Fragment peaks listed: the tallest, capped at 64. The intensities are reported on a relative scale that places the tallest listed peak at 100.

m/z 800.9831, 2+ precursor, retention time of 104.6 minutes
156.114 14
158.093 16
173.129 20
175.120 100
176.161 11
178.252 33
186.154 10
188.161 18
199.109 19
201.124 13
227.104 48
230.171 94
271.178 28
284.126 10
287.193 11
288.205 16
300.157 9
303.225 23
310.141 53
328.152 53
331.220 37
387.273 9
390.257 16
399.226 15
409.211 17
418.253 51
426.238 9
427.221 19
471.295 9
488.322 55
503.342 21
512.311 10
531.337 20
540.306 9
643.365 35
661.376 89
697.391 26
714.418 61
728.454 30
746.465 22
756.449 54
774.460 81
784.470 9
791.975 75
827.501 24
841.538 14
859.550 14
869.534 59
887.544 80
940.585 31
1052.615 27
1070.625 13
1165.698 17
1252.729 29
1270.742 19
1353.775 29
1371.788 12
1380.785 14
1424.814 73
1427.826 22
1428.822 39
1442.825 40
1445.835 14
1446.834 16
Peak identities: none made
Leading candidate: none found

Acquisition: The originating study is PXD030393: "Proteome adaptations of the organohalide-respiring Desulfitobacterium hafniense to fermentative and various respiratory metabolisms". Source species: Desulfitobacterium hafniense DCB-2. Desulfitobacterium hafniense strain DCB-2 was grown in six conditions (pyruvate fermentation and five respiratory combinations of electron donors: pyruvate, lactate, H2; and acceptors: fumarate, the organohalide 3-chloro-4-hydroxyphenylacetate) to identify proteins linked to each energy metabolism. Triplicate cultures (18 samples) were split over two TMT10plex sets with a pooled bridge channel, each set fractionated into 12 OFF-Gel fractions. Recorded for this sample: strain: DCB-2; material: cells; extract: OFF-Gel peptide fraction; fraction: 07. Proteolysis: trypsin. Note that the data were acquired on Orbitrap Fusion Lumos with HCD fragmentation.